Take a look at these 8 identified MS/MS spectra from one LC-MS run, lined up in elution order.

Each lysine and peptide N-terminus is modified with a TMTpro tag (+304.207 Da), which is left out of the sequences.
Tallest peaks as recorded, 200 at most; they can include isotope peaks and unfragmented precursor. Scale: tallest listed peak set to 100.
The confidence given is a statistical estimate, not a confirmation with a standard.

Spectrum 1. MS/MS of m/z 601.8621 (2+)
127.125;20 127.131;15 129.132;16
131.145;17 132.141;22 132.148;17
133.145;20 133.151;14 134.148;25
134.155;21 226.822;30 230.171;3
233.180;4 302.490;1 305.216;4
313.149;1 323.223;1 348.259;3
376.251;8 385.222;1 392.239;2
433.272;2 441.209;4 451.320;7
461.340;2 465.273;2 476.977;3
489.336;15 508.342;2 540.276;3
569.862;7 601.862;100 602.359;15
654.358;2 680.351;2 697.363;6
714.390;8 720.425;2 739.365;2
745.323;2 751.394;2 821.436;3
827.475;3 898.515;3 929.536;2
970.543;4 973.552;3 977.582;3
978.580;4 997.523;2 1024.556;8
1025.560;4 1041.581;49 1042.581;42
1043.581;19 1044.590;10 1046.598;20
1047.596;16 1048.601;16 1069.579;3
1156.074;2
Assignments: 127.125 = tag reporter, 127.131 = tag reporter, 129.132 = tag reporter, 131.145 = tag reporter, 132.141 = tag reporter, 132.148 = tag reporter, 133.145 = tag reporter, 133.151 = tag reporter, 134.148 = tag reporter, 134.155 = tag reporter, 305.216 = intact tag, 348.259 = a1, 376.251 = b1, 385.222 = y3-NH3, 461.340 = a2, 489.336 = b2, 601.862 = precursor^2, 602.359 = precursor^2+i, 697.363 = y6-NH3, 714.390 = y6, 827.475 = y7, 929.536 = b6
Candidates:
* ALPTNQVR, probability 90%
Mass error: -0.6 ppm
Matched intensity: 55%
Cleavages seen: 3 of 7
Precursor neutral mass: 1201.710 Da

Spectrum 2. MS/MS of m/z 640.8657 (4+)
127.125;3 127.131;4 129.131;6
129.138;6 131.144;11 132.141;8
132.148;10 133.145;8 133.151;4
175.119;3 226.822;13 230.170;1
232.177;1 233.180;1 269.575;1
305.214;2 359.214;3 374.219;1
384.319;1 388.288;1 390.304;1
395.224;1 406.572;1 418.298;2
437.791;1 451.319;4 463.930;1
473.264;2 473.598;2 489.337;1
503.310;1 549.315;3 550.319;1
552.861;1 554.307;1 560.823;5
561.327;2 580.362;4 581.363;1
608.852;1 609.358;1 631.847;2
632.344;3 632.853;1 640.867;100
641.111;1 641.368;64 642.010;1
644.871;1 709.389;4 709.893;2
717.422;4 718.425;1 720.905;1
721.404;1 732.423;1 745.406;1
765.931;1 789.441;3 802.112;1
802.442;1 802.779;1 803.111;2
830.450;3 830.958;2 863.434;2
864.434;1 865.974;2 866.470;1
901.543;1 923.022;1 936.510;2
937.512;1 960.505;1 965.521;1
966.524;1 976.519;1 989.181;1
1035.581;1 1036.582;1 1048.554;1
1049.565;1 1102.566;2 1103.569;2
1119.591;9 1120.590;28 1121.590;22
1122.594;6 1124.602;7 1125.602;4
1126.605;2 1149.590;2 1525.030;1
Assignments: 127.125 = tag reporter, 127.131 = tag reporter, 129.131 = tag reporter, 129.138 = tag reporter, 131.144 = tag reporter, 132.141 = tag reporter, 132.148 = tag reporter, 133.145 = tag reporter, 133.151 = tag reporter, 305.214 = intact tag, 359.214 = y3^2, 374.219 = b4^3, 406.572 = b5^3, 437.791 = b2^2, 451.319 = y1, 473.264 = b7^3, 473.598 = b7^3+i, 503.310 = b3^2, 560.823 = b4^2, 561.327 = b4^2+i, 580.362 = y2, 581.363 = y2+i, 609.358 = b5^2, 640.867 = precursor^4, 644.871 = b6^2, 709.389 = b7^2, 709.893 = b7^2+i, 717.422 = y3, 718.425 = y3+i, 720.905 = y10^2, 721.404 = y10^2+i, 765.931 = b8^2, 830.450 = b9^2, 830.958 = b9^2+i, 865.974 = b10^2, 866.470 = b10^2+i, 901.543 = y5
Candidates:
* HKMDPAEIEALHEK, probability 99%
Mass error: +1.4 ppm
Matched intensity: 50%
Cleavages seen: 12 of 13
Precursor neutral mass: 2559.434 Da
Another precursor seems to contribute: LANEGFVAR/2 at m/z 640.87, with 175.119 = y1, 489.337 = b2, 549.315 = y5, 732.423 = b4, 789.441 = b5, 863.434 = y8, 936.510 = b6, 1035.581 = b7

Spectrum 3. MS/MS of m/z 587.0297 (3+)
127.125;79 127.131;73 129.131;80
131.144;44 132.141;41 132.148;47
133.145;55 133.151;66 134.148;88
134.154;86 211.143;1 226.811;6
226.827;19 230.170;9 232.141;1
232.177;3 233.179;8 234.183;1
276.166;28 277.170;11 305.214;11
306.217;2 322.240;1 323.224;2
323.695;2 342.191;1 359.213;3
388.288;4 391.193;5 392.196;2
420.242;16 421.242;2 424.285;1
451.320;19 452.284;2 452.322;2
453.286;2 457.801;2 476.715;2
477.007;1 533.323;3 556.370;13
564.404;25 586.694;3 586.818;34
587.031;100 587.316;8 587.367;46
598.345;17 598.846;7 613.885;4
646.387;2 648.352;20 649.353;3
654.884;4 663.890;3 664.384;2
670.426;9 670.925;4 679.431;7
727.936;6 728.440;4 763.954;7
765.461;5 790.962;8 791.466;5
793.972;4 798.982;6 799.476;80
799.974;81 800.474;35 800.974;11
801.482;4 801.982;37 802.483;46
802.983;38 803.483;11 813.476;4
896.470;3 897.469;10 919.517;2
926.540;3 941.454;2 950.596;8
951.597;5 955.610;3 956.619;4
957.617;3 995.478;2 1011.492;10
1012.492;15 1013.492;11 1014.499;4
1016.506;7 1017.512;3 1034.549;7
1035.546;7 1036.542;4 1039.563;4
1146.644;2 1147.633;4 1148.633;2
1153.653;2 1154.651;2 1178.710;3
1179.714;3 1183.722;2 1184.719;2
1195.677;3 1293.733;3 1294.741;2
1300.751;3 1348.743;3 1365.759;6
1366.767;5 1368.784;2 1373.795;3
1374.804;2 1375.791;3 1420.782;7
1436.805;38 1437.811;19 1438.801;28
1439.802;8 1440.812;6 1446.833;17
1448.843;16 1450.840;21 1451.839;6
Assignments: 127.125 = tag reporter, 127.131 = tag reporter, 129.131 = tag reporter, 131.144 = tag reporter, 132.141 = tag reporter, 132.148 = tag reporter, 133.145 = tag reporter, 133.151 = tag reporter, 134.148 = tag reporter, 134.154 = tag reporter, 305.214 = intact tag, 306.217 = intact tag+i, 420.242 = b1, 421.242 = b1+i, 451.320 = y1, 452.322 = y1+i, 533.323 = b2, 556.370 = y4^2, 564.404 = y2, 587.031 = precursor^3, 587.367 = precursor^3+i, 598.345 = b5^2, 598.846 = b5^2+i, 613.885 = y5^2, 648.352 = b3, 649.353 = b3+i, 654.884 = b6^2, 670.426 = y6^2, 670.925 = y6^2+i, 679.431 = y3, 1195.677 = b5
Candidates:
* DLDKDLK, probability 99%
Mass error: -2.1 ppm
Matched intensity: 52%
Cleavages seen: 6 of 6
Precursor neutral mass: 1758.067 Da

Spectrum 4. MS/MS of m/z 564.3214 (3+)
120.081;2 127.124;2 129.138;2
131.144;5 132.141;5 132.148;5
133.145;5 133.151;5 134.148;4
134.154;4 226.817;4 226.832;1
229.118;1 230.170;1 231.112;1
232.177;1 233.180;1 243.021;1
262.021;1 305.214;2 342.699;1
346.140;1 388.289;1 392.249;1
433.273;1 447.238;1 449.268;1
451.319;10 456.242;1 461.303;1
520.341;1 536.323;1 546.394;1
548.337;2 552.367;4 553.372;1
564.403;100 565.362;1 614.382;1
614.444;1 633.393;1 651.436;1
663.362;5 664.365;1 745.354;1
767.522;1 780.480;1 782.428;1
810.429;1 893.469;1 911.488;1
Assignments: 120.081 = immonium F, 127.124 = tag reporter, 129.138 = tag reporter, 131.144 = tag reporter, 132.141 = tag reporter, 132.148 = tag reporter, 133.145 = tag reporter, 133.151 = tag reporter, 134.148 = tag reporter, 134.154 = tag reporter, 229.118 = internal-EV, 305.214 = intact tag, 392.249 = b1, 449.268 = b2, 451.319 = y1, 520.341 = a3, 548.337 = b3, 552.367 = y2, 553.372 = y2+i, 651.436 = y3, 663.362 = b4, 664.365 = b4+i, 780.480 = y4, 810.429 = b5, 893.469 = b6-H2O, 911.488 = b6
Candidates:
* SGVDFTEVTK, probability 99%
Mass error: -0.6 ppm
Matched intensity: 37%
Cleavages seen: 9 of 9
Precursor neutral mass: 1689.942 Da

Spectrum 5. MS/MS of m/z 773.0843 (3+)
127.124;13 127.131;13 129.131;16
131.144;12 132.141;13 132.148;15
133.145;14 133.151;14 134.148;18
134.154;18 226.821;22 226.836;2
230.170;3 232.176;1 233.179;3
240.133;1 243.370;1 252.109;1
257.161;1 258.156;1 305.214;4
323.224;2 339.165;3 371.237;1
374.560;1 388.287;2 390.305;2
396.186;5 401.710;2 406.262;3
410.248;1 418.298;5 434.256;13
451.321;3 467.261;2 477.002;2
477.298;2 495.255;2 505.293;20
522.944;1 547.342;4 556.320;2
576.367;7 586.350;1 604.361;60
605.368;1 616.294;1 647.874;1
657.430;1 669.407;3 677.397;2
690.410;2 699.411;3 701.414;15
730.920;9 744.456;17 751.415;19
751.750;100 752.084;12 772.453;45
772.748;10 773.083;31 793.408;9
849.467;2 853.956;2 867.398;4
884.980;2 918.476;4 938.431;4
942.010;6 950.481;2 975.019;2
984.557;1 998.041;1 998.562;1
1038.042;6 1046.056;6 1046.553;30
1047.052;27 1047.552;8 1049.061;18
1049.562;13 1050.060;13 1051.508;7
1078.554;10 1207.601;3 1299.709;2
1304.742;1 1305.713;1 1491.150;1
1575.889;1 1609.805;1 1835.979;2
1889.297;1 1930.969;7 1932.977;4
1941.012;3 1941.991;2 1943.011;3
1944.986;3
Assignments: 127.124 = tag reporter, 127.131 = tag reporter, 129.131 = tag reporter, 131.144 = tag reporter, 132.141 = tag reporter, 132.148 = tag reporter, 133.145 = tag reporter, 133.151 = tag reporter, 134.148 = tag reporter, 134.154 = tag reporter, 258.156 = y2-CH4SO, 305.214 = intact tag, 371.237 = y3-CH4SO, 390.305 = a1, 418.298 = b1, 547.342 = b2, 556.320 = y5-CH4SO, 647.874 = y8^2, 669.407 = y6-CH4SO, 751.750 = precursor-CH4SO^3, 752.084 = precursor-CH4SO^3+i, 773.083 = precursor^3, 793.408 = b4, 849.467 = b9^2, 884.980 = b10^2, 918.476 = y13-CH4SO^2, 942.010 = b11^2, 950.481 = y13^2, 998.562 = b12^2
Candidates:
* IEMDTEKELANLM[+15.9949]R, probability 90%
Mass error: -0.2 ppm
Matched intensity: 41%
Cleavages seen: 8 of 13
Precursor neutral mass: 2316.231 Da

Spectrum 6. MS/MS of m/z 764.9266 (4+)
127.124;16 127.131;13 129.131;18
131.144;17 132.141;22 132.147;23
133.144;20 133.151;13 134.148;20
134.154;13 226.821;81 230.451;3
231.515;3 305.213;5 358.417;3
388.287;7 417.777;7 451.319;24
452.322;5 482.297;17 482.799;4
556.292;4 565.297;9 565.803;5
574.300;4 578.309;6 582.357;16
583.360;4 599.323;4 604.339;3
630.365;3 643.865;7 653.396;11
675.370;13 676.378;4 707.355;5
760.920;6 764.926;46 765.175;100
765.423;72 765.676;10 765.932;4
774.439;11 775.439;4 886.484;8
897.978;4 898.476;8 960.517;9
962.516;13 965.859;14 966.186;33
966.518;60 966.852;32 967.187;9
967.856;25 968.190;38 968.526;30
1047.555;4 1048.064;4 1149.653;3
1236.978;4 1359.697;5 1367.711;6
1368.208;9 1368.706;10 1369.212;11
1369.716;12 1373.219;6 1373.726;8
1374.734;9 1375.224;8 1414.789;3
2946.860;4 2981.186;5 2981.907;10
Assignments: 127.124 = tag reporter, 127.131 = tag reporter, 129.131 = tag reporter, 131.144 = tag reporter, 132.141 = tag reporter, 132.147 = tag reporter, 133.144 = tag reporter, 133.151 = tag reporter, 134.148 = tag reporter, 134.154 = tag reporter, 305.213 = intact tag, 417.777 = y4^2, 482.297 = y5^2, 482.799 = y5^2+i, 578.309 = b3, 643.865 = b6^2, 707.355 = b4, 760.920 = y10^2, 764.926 = precursor^4, 765.175 = precursor^4+i, 765.423 = precursor^4+2i, 765.676 = precursor^4+3i, 897.978 = b10^2, 898.476 = b10^2+i, 1047.555 = b13^2, 1048.064 = b13^2+i, 1149.653 = y7
Candidates:
* TGDEFKHLEELADEINKR, probability 90%
Mass error: +0.4 ppm
Matched intensity: 45%
Cleavages seen: 8 of 17
Precursor neutral mass: 3055.677 Da

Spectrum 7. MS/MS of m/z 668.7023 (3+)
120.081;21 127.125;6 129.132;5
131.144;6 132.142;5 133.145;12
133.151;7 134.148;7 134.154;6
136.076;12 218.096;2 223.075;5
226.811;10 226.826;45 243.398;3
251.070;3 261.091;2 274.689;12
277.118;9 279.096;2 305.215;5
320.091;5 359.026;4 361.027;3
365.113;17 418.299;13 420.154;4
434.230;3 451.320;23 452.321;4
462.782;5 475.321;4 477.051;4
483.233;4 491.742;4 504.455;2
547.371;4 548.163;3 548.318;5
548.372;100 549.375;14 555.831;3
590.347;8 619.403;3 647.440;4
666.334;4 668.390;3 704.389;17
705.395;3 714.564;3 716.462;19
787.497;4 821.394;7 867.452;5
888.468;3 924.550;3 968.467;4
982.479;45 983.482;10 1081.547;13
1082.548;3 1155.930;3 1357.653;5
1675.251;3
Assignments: 120.081 = immonium F, 127.125 = tag reporter, 129.132 = tag reporter, 131.144 = tag reporter, 132.142 = tag reporter, 133.145 = tag reporter, 133.151 = tag reporter, 134.148 = tag reporter, 134.154 = tag reporter, 136.076 = immonium Y, 274.689 = y2^2, 277.118 = internal-FE, 279.096 = internal-YD, 305.215 = intact tag, 418.299 = b1, 451.320 = y1, 452.321 = y1+i, 475.321 = b2, 548.372 = y2, 549.375 = y2+i, 590.347 = b3, 647.440 = y3, 704.389 = b4, 705.395 = b4+i, 867.452 = b5, 982.479 = b6, 983.482 = b6+i, 1081.547 = b7, 1082.548 = b7+i, 1357.653 = b9
Candidates:
* LGDNYDVFEVPK, probability 99%
Mass error: -0.5 ppm
Matched intensity: 66%
Cleavages seen: 10 of 11
Precursor neutral mass: 2003.085 Da

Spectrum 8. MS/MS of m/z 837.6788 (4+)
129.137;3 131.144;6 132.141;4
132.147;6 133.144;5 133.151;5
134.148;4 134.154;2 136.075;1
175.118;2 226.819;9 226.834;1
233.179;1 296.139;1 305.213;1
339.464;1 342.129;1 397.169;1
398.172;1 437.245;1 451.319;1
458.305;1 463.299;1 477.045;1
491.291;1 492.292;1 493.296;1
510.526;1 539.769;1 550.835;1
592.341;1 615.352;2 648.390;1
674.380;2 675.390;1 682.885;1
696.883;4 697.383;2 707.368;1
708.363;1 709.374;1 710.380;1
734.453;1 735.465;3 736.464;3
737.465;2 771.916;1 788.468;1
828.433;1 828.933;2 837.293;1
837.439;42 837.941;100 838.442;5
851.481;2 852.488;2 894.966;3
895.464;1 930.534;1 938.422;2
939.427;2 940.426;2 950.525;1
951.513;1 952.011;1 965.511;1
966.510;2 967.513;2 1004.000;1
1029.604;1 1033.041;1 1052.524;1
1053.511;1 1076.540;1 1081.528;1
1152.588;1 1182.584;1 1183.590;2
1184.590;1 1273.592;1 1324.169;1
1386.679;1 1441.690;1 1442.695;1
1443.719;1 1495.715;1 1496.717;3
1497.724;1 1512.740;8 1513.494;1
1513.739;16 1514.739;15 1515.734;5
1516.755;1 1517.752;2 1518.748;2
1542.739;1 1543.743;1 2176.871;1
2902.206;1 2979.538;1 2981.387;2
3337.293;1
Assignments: 129.137 = tag reporter, 131.144 = tag reporter, 132.141 = tag reporter, 132.147 = tag reporter, 133.144 = tag reporter, 133.151 = tag reporter, 134.148 = tag reporter, 134.154 = tag reporter, 136.075 = immonium Y, 175.118 = y1, 305.213 = intact tag, 550.835 = b4^2, 615.352 = b5^2, 674.380 = y6, 696.883 = b6^2, 697.383 = b6^2+i, 828.933 = b9-NH3^2, 894.966 = b10^2, 895.464 = b10^2+i, 950.525 = y8, 951.513 = b11^2, 952.011 = b11^2+i, 1033.041 = b12^2, 1152.588 = y10, 1542.739 = y13-NH3, 1543.743 = y13-NH3+i
Candidates:
* TFDKEYPPSDLYMSDLYGTEIVR, probability 90%
Mass error: -2.0 ppm
Matched intensity: 18%
Cleavages seen: 10 of 22
Precursor neutral mass: 3346.686 Da

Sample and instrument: Sample organism: Bdellovibrio bacteriovorus HD100. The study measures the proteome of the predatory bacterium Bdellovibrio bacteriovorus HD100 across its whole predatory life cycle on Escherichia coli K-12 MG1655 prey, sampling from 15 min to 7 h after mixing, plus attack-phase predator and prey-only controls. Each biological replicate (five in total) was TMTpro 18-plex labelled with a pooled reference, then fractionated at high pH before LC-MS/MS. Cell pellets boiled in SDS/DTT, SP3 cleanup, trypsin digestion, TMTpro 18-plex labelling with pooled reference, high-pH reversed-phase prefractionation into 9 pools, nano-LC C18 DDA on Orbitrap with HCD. Recorded for this sample: strain: HD100 and K-12 MG1655; material: cell pellet; genotype: wild type; medium: Ca/HEPES buffer. Protease: trypsin. The mass spectrometer used for acquisition was Orbitrap Fusion Lumos.